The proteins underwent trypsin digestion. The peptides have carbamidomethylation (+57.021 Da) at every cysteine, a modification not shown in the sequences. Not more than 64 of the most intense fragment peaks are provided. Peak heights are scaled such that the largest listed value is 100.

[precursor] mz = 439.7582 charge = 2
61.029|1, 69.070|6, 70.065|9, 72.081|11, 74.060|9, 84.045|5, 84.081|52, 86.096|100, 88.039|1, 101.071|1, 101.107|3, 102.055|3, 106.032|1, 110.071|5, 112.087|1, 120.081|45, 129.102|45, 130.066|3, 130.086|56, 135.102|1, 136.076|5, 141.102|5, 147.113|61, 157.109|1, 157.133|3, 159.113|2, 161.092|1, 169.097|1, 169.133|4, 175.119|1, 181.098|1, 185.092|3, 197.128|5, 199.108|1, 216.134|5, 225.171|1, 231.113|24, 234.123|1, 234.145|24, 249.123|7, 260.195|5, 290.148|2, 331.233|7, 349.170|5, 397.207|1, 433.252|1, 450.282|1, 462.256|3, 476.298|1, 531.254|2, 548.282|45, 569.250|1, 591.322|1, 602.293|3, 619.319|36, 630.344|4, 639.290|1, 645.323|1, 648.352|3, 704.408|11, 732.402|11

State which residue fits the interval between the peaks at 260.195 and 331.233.
Spacing 71.038 -> alanine (A), residue mass 71.037.

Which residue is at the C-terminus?
Lysine [K].

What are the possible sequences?
1) RLYDAIK (prob. 0.95)

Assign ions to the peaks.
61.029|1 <none>, 69.070|6 <none>, 70.065|9 <none>, 72.081|11 <none>, 74.060|9 <none>, 84.045|5 <none>, 84.081|52 <immonium K-NH3>, 86.096|100 <immonium L/I>, 88.039|1 <immonium D>, 101.071|1 <none>, 101.107|3 <immonium K>, 102.055|3 <none>, 106.032|1 <none>, 110.071|5 <none>, 112.087|1 <immonium R-NH3>, 120.081|45 <none>, 129.102|45 <y1-H2O>, 130.066|3 <none>, 130.086|56 <y1-NH3>, 135.102|1 <none>, 136.076|5 <immonium Y>, 141.102|5 <none>, 147.113|61 <y1>, 157.109|1 <none>, 157.133|3 <none>, 159.113|2 <none>, 161.092|1 <none>, 169.097|1 <none>, 169.133|4 <none>, 175.119|1 <none>, 181.098|1 <none>, 185.092|3 <none>, 197.128|5 <none>, 199.108|1 <none>, 216.134|5 <none>, 225.171|1 <none>, 231.113|24 <none>, 234.123|1 <none>, 234.145|24 <none>, 249.123|7 <none>, 260.195|5 <y2>, 290.148|2 <none>, 331.233|7 <y3>, 349.170|5 <none>, 397.207|1 <none>, 433.252|1 <b3>, 450.282|1 <none>, 462.256|3 <none>, 476.298|1 <none>, 531.254|2 <b4-NH3>, 548.282|45 <b4>, 569.250|1 <none>, 591.322|1 <a5>, 602.293|3 <b5-NH3>, 619.319|36 <b5>, 630.344|4 <none>, 639.290|1 <none>, 645.323|1 <none>, 648.352|3 <none>, 704.408|11 <a6>, 732.402|11 <b6>

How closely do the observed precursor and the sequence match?
The m/z calculates to 439.7584, so the error is -0.3 ppm.